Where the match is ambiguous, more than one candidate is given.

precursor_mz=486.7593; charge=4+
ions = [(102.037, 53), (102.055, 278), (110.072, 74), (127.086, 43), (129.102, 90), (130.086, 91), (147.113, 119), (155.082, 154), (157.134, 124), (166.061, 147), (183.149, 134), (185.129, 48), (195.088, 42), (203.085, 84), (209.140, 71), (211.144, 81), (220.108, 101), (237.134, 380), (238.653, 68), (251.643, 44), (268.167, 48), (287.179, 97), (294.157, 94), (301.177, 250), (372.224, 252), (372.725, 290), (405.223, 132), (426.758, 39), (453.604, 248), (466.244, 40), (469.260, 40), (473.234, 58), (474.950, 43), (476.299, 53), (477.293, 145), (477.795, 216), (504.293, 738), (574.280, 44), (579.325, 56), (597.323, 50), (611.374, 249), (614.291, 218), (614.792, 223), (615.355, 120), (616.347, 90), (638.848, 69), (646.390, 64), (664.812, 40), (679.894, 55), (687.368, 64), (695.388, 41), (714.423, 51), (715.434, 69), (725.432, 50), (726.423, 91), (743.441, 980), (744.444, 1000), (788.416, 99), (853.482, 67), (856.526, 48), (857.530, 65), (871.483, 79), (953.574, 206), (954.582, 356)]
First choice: ASGTTHLPLTEEKIQYR (prob. 90%)
PTMs: none
Molecular formula: C85H138N24O28
Calculated mass: 1943.0112 Da
Error: -1.6 ppm
Matched intensity: 6%
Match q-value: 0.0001
Protein: Sulfatase (Amuc_1755, B2UML7)
Location: 151-167
Order not fixed by the main ion series: A1-H6, P8-K13, Q15-R17
Assignments: 102.055 imm E | 110.072 imm H | 638.848 y10^2+ | 579.325 y4 | 695.388 y11^2+ | 466.244 y3
Further peaks fit a co-eluting peptide: VHGPIPLPTRIEK (3+), giving 147.113 y1 | 237.134 b2 | 294.157 b3 | 504.293 b5 | 646.390 y5 | 743.441 y6 | 856.526 y7 | 953.574 y8

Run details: The biological material was derived from Akkermansia muciniphila ATCC BAA-835. The sample: strain: MucT (ATCC BAA-835); material: cells; medium: basal medium; treatment: vehicle control; time: 21 h. The digesting enzyme was trypsin. The instrument in this experiment was Orbitrap Exploris 480; ions were fragmented by HCD.